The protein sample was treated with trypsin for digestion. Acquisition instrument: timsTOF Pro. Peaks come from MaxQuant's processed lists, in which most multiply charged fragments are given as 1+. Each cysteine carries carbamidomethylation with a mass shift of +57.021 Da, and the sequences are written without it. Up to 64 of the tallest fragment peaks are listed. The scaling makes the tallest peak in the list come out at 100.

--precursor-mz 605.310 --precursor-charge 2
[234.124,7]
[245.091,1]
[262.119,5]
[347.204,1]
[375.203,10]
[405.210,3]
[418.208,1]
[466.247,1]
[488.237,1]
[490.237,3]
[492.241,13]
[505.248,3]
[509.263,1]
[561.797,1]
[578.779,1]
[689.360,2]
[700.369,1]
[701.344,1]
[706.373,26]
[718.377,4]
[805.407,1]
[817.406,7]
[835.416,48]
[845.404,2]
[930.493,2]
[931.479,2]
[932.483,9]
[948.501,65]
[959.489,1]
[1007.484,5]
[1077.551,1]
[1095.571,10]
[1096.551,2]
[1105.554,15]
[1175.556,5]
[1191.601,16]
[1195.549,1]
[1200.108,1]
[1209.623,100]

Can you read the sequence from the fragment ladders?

A precursor at m/z 605.310 with charge 2+ means a neutral mass of 1208.605 Da.

y series, read from the C-terminus, beginning at water plus a proton (19.018):
y(n) 405.210: +386.192 = a gap, left open
y(n) 492.241: +87.031 = S
y(n) 706.373: +214.132 = possibly L/I + T
y(n) 835.416: +129.043 = E
y(n) 948.501: +113.085 = L/I
y(n) 1095.571: +147.070 = F
MH+ minus the last y ion: 114.04 = N

b-ion series, N-terminus onward, starting at 1.007 (a proton):
b2 262.119: +261.112 = possibly F + N
b3 375.203: +113.084 = L/I
b(n) 718.377: +343.174 = a gap, left open
b(n) 805.407: +87.030 = S
Going from the last b ion to the whole peptide (MH+ minus water): 386.20 = a gap, left open

Result: NFLE{214.132}S{386.192}, incomplete where a mass is shown. L stands for leucine or isoleucine, which have the same mass.

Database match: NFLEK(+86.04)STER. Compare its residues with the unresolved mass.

- K(+86.04): calculated 214.132, observed 214.132
- TER: calculated 386.191, observed 386.192
Calculated mass 1208.604 Da; observed 1208.605 Da.

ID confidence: probable, 90%
Peak annotations: 234.124 a2, 245.091 b2-NH3, 262.119 b2, 347.204 a3, 375.203 b3, 405.210 y3, 418.208 y6²⁺, 492.241 y4, 700.369 b5-H2O, 706.373 y5, 718.377 b5, 805.407 b6, 817.406 y6-H2O, 835.416 y6, 930.493 y7-H2O, 931.479 y7-NH3, 948.501 y7, 1077.551 y8-H2O, 1095.571 y8